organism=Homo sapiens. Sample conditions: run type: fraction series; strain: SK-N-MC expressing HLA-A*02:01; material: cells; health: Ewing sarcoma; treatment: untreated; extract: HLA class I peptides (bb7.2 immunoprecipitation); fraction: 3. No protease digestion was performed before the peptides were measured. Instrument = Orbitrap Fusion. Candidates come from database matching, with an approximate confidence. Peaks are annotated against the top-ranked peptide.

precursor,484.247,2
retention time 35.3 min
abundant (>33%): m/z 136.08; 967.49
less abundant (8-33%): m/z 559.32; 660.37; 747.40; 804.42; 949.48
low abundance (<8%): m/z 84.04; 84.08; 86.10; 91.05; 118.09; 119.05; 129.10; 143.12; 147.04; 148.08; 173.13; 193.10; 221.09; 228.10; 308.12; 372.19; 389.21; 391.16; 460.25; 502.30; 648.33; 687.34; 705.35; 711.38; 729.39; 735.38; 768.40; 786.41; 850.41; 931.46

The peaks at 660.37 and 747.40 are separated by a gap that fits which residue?
The two peaks differ by 87.03; this matches serine (S), residue mass 87.03.

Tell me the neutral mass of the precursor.
From (m/z − 1.00728) × 2 we get 966.479 Da.

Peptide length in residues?
Peptide length = 9 residues.

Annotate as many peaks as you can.
L/I immonium 86.10
y1 118.09
Y immonium 136.08
a2 193.10
b2 221.09
b3 308.12
y3-NH3 372.19
y3 389.21
b4-H2O 391.16
y4 502.30
y5 559.32
y6 660.37
y7-H2O 729.39
b7 735.38
y7 747.40
y8-H2O 786.41
y8 804.42
b8 850.41
parent 967.49

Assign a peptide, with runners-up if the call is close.
YGSTGIRDV (99%)

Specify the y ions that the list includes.
y1, y3, y4, y5, y6, y7 and y8.

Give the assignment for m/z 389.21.
The identity of the m/z 389.21 peak is y3: the last 3 residues (RDV), charge 1+.

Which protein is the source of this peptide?
Pantothenate kinase 2, mitochondrial (PANK2, Q9BZ23), residues 258 to 266 (not unique: other genes encoding it, 1).

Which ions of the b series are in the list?
b2, b3, b7 and b8.